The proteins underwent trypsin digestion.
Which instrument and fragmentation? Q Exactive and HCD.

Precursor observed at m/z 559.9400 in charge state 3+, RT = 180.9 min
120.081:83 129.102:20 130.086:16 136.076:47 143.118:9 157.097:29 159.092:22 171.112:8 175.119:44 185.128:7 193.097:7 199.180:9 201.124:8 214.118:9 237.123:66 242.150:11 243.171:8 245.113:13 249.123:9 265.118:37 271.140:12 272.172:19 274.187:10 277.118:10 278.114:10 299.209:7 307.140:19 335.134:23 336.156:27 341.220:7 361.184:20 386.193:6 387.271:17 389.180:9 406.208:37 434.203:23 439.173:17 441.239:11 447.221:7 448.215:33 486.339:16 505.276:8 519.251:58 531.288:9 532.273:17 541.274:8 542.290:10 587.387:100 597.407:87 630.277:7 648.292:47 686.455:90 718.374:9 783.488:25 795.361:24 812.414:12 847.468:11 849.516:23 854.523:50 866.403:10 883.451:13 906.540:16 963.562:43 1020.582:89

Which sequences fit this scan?
AALQGIEEAFEASGER
Match probability: 98%

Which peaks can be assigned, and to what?
120.081,immonium F
175.119,y1
361.184,y3
389.180,y7-H2O 2+
448.215,y4
519.251,y5
648.292,y6
795.361,y7
812.414,b8
866.403,y8
883.451,b9
Apparently also in the isolation window: TYAWPIVLR (2+, m/z 559.82): b2 265.118, b3 336.156, y3 387.271, y5 597.407, y6 783.488, y7 854.523